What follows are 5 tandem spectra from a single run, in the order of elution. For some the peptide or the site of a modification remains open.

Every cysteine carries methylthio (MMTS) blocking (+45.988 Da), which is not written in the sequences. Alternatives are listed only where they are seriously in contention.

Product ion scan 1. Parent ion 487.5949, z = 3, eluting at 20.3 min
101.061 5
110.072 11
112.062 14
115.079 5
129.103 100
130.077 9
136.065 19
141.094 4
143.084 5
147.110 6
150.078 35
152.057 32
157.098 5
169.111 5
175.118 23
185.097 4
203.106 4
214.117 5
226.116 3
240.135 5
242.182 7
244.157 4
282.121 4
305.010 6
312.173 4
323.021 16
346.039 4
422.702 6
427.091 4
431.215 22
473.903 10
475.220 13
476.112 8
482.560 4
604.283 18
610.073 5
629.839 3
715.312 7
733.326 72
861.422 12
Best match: unassigned
Measured neutral mass: 1459.763 Da

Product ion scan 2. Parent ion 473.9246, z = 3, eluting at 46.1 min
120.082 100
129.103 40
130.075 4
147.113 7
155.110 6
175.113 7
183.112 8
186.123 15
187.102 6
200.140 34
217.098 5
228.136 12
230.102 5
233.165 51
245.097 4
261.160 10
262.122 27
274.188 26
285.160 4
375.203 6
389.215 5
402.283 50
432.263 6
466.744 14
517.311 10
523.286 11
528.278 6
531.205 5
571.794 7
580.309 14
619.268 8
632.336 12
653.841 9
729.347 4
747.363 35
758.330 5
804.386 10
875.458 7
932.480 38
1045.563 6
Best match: LFNLGKDDDVRK, probability 99%
Modifications: none
Backbone bonds with an ion: 10 of 11
Measured neutral mass: 1418.752 Da
Peak assignments:
y1 +K 147.11
y3 +VR 402.28
y4 +D 517.31
y5 +D 632.34
y6 +D 747.36
y7 +K 875.46
y8 +G 932.48
y8^2+ 466.74
y9 +L 1045.56
y9^2+ 523.29
y10^2+ +N 580.31
y11^2+ +F 653.84
b2 +LF 261.16
b3 +N 375.20
y1-H2O 129.10
y6-H2O 729.35
y10-NH3^2+ 571.79
b5-NH3 528.28
a2 233.17
internal GK 186.12
internal NL-CO 200.14
internal NL 228.14
immonium F 120.08

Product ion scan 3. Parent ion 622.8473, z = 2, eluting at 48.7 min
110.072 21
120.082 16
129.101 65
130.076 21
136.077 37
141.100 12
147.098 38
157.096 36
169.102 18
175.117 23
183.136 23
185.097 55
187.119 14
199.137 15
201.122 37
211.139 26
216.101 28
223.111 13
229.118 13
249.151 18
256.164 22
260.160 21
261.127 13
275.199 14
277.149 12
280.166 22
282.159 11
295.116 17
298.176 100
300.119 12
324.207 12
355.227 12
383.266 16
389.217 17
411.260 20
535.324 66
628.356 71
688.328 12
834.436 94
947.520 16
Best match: SPLLPSDPYKK, probability 70%; or something else, probability 30%
Measured neutral mass: 1243.680 Da
Peak assignments:
y4 535.32
y7 +PSD 834.44
y8 +L 947.52
b3 +SPL 298.18
b4 +L 411.26
y1-H2O 129.10
b3-H2O 280.17
a2 157.10
a4 383.27
internal PSD 300.12
internal PYK 389.22
internal PSDPYK 688.33
immonium Y 136.08

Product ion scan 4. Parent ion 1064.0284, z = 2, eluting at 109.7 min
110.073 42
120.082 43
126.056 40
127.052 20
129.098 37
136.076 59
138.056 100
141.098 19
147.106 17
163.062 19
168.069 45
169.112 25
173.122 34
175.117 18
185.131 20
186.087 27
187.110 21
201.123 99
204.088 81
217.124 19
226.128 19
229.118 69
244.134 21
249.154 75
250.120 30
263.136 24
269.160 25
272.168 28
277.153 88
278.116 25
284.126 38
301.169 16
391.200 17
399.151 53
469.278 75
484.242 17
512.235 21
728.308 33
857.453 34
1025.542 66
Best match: unassigned
Measured neutral mass: 2126.042 Da

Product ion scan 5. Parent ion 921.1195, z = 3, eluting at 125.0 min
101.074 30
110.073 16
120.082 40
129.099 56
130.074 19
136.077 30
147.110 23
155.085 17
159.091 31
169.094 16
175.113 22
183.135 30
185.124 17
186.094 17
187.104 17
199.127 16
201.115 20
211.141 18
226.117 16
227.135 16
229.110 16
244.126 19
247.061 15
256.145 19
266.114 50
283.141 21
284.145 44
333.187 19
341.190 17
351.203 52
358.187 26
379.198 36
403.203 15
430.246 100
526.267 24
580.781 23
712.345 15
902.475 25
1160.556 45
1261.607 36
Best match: QGPLFWIDTADKQPCIGTGGSIPWK, probability 60%; or something else, probability 40%
Measured neutral mass: 2760.337 Da
Peak assignments:
y3 +PWK 430.25
y9 902.48
y12 +PCI 1261.61
b3 +QGP 283.14
b3-NH3 266.11
b4-NH3 379.20
b5-NH3 526.27
b6-NH3 712.35
immonium F 120.08
immonium W 159.09

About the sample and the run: Source species: Solanum tuberosum. Conditions of this sample: material: tuber tissue. enzyme=trypsin. Acquisition instrument: Q Exactive.